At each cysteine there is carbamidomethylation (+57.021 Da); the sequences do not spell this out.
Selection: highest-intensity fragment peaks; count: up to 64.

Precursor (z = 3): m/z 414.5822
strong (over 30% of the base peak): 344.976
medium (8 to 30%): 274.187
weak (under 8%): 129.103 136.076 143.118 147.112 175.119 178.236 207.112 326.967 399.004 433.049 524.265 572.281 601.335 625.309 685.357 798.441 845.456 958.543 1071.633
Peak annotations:
- y1, 175.119
- y2, 274.187
- y7, 845.456
- y8, 958.543
- y9, 1071.633
- a2, 143.118
Candidates, best first:
* GLLLKGDRDVR (prob. 99%)
Molecular formula: C53H96N18O16; Calculated mass: 1240.7252 Da; Precursor error: -0.3 ppm; Bonds covered: 5 of 10; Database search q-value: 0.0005; Protein match: Zinc finger RNA-binding protein isoform X1 (LOC113503285, A0A7E5WJM6); Taxon: Trichoplusia ni; Residues the ladder does not order: G1-L2, K5-D9

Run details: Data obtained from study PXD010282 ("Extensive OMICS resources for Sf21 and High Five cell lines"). Species listed for the study: Spodoptera frugiperda and Trichoplusia ni. The sample: strain: High Five; material: cells; extract: tryptic peptides, high pH reversed-phase prefractionated; method: MaxQuant Andromeda peak list, HCD FTMS. Proteolysis: trypsin. Peaks come from MaxQuant's processed lists, in which most multiply charged fragments are given as 1+.